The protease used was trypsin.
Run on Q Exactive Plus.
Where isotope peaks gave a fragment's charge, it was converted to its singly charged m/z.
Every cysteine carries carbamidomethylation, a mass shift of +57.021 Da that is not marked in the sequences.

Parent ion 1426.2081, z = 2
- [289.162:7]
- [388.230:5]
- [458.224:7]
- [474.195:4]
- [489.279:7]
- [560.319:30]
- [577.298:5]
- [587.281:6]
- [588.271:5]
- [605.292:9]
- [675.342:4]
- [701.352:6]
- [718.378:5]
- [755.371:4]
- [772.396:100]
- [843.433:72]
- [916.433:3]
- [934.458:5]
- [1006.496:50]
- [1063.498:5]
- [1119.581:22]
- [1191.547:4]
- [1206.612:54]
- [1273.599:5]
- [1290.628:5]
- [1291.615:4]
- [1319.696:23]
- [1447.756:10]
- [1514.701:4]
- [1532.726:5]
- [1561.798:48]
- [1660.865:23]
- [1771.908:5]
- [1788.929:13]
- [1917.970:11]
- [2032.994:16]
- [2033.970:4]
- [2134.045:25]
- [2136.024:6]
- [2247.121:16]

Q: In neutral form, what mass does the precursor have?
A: Result 2850.402 Da; calc: (m/z − 1.00728) × 2.

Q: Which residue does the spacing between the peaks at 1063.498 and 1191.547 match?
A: A gap of 128.049 fits glutamine (Q), residue mass 128.059.

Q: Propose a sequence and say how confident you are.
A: IENTFLTDEQVNQLSLYAPDATVNR - near certain, 99%

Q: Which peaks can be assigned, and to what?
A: 289.162 y2 | 388.230 y3 | 489.279 y4 | 560.319 y5 | 675.342 y6 | 772.396 y7 | 843.433 y8 | 1006.496 y9 | 1119.581 y10 | 1206.612 y11 | 1319.696 y12 | 1447.756 y13 | 1561.798 y14 | 1660.865 y15 | 1788.929 y16 | 1917.970 y17 | 2032.994 y18 | 2134.045 y19 | 2247.121 y20 | 458.224 b4 | 605.292 b5 | 718.378 b6 | 934.458 b8 | 1063.498 b9 | 1191.547 b10 | 1290.628 b11 | 1532.726 b13 | 755.371 y7-NH3 | 1771.908 y16-NH3 | 587.281 b5-H2O | 588.271 b5-NH3 | 701.352 b6-NH3 | 1273.599 b11-NH3 | 1514.701 b13-H2O | 577.298 a5

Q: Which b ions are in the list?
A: b4, b5, b6, b8, b9, b10, b11 and b13.